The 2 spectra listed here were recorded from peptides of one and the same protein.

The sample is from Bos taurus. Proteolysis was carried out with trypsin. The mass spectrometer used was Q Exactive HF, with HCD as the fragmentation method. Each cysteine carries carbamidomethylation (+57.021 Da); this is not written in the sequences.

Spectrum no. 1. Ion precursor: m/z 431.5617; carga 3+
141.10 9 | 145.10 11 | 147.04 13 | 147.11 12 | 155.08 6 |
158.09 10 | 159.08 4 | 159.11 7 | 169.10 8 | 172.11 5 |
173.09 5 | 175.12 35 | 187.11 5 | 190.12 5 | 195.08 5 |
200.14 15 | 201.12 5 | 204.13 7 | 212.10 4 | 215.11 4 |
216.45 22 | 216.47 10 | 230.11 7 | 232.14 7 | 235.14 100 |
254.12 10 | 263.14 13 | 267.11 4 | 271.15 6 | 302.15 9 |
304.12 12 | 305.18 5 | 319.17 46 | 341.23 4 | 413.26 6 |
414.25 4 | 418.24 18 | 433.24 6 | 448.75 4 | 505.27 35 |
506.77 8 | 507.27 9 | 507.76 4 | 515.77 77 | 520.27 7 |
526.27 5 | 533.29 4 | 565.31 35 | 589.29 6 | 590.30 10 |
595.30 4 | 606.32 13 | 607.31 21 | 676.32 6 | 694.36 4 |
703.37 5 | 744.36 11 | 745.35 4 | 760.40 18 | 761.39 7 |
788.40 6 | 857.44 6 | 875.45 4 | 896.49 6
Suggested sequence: YVNRGPTSVSGR (confidence 0.99)
Peak annotations: int(GP) 155.08 | y(1)-NH3 158.09 | int(SV-CO) 159.11 | int(SV-H2O) 169.10 | y(1) 175.12 | int(SV) 187.11 | y(2)-NH3 215.11 | y(2) 232.14 | a(2) 235.14 | b(2) 263.14 | int(NR) 271.15 | y(3)-NH3 302.15 | y(3) 319.17 | y(4) 418.24 | y(5) 505.27 | y(10)-H2O++ 506.77 | y(10)-NH3++ 507.27 | y(10)++ 515.77 | b(4) 533.29 | y(11)++ 565.31 | y(6)-NH3 589.29 | b(5) 590.30 | y(6) 606.32 | y(7) 703.37 | y(8) 760.40 | b(7) 788.40 | b(8)-H2O 857.44 | b(8) 875.45
Apparently also in the isolation window: ATQAHENIIHSSGATGK/4 at m/z 431.22, with y(1) 147.11 | b(2) 173.09 | y(2) 204.13 | y(3) 305.18 | y(5) 433.24 | y(6) 520.27 | y(8) 744.36

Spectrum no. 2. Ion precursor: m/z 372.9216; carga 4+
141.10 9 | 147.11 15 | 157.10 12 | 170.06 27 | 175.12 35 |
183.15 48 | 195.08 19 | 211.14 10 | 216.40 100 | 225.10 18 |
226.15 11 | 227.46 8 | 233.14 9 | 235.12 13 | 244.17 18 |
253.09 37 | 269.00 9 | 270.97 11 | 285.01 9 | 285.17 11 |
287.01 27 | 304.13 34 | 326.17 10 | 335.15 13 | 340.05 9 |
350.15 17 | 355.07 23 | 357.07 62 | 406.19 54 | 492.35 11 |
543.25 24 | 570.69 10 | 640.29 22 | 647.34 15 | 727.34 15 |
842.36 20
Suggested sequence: SPDHPLDSPHACR (confidence 0.99)
Peak annotations: a(2) 157.10 | y(1) 175.12 | int(PLD) 326.17 | y(2) 335.15 | int(PDH) 350.15 | y(3) 406.19 | y(4) 543.25 | y(5) 640.29 | y(6) 727.34 | y(7) 842.36

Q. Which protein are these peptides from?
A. Laminin subunit alpha-5 (LAMA5, A0A3Q1MA79).